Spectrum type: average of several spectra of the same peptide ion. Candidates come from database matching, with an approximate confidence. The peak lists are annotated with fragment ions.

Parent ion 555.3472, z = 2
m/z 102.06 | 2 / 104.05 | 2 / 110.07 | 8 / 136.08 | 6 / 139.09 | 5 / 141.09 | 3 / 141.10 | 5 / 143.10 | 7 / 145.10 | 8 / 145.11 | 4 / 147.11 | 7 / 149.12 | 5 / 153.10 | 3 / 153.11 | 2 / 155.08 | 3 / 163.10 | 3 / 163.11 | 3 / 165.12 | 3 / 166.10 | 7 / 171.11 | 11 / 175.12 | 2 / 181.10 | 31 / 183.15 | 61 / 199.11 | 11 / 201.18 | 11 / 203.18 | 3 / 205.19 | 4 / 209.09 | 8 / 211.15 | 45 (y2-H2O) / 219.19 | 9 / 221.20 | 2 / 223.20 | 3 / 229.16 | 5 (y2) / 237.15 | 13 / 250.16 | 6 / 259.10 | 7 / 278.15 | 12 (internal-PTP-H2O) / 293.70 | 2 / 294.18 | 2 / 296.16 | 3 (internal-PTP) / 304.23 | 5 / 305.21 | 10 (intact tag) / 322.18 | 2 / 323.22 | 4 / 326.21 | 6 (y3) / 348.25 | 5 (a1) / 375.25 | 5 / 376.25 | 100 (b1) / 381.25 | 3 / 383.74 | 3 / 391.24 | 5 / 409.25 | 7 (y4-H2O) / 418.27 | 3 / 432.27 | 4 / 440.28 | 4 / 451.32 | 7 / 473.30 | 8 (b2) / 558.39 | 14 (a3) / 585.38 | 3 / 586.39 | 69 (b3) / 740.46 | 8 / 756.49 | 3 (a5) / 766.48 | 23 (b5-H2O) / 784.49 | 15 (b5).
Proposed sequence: [iTRAQ8plex]-APLPTPLP
Match confidence: 0.99
Alternatives: none found
Modifications: an iTRAQ 8-plex tag on the N-terminus; Matched intensity: 49%; Stretches of unproven order: P4-T5, L7-P8

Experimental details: Sampled organism(s): Escherichia coli. Which fragmentation method? HCD.